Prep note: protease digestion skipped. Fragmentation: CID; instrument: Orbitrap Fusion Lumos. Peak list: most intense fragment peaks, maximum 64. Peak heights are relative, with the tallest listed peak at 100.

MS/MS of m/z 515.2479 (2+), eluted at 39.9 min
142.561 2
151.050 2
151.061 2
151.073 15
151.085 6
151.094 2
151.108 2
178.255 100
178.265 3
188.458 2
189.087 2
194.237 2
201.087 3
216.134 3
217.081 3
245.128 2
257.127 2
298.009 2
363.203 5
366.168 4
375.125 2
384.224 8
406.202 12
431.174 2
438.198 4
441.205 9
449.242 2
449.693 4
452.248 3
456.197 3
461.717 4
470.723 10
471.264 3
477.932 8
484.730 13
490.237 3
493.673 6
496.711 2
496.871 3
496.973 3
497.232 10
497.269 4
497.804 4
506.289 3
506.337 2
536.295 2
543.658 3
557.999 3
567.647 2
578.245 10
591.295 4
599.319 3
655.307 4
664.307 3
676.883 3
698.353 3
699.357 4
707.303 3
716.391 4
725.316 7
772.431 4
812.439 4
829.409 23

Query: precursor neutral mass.
1028.481 Da, from (m/z − 1.00728) × 2.

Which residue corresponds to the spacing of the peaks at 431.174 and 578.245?
Here the gap is 147.071, a match for phenylalanine (F) with its residue mass of 147.068.

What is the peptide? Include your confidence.
AETEFFSKA, confident

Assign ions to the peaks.
b2 = 201.087; internal-FSK = 363.203; y7-18^2 = 406.202; b4 = 431.174; y4 = 452.248; b8-18^2 = 461.717; b8^2 = 470.723; b5 = 578.245; y5 = 599.319; b6-18 = 707.303; b6 = 725.316; y7 = 829.409